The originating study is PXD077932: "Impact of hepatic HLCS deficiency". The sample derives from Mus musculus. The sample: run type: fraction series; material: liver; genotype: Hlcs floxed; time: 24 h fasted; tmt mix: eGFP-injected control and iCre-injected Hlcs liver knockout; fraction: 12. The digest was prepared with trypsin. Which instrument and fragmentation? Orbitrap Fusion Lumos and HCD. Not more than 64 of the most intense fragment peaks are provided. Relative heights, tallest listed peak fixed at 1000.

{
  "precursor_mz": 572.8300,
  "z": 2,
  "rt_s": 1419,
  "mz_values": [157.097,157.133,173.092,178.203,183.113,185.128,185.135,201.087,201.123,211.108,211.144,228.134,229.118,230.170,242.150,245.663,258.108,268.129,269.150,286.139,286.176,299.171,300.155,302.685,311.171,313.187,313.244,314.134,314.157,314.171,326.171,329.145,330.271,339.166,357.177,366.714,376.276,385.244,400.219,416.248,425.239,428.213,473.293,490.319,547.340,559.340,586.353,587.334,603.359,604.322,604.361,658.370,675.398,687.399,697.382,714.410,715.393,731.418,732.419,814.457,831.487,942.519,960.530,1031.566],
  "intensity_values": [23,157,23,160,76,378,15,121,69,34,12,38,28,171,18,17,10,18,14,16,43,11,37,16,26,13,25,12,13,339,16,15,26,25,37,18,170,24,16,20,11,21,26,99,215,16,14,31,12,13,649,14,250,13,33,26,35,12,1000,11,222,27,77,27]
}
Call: IAEVGAGGNK[TMT6plex]
Conf.: 0.99
PTMs: a TMT 6/10/11-plex tag on K10
Theoretical neutral mass: 1143.6451 Da
Error: +0.3 ppm
Share of listed intensity explained: 86%
Backbone bonds with an ion: 9 of 9
Protein match: Transcriptional activator protein Pur-alpha (Pura, P42669)
Measured neutral mass: 1143.645 Da
Order not fixed by the main ion series: none
Matched peaks:
376.28  y1
490.32  y2
547.34  y3
604.36  y4
675.40  y5
732.42  y6
366.71  y6++
831.49  y7
416.25  y7++
960.53  y8
1031.57  y9
185.13  b2
314.17  b3
473.29  y2-NH3
586.35  y4-H2O
587.33  y4-NH3
658.37  y5-NH3
715.39  y6-NH3
814.46  y7-NH3
942.52  y8-H2O
157.13  a2
286.18  a3
157.10  int(VG)
173.09  int(AE-CO)
201.09  int(AE)
201.12  int(EV-CO)
211.11  int(EV-H2O)
228.13  int(VGA)
229.12  int(EV)
268.13  int(EVG-H2O)
286.14  int(EVG)
300.16  int(AEV)
357.18  int(AEVG)
230.17  whole tag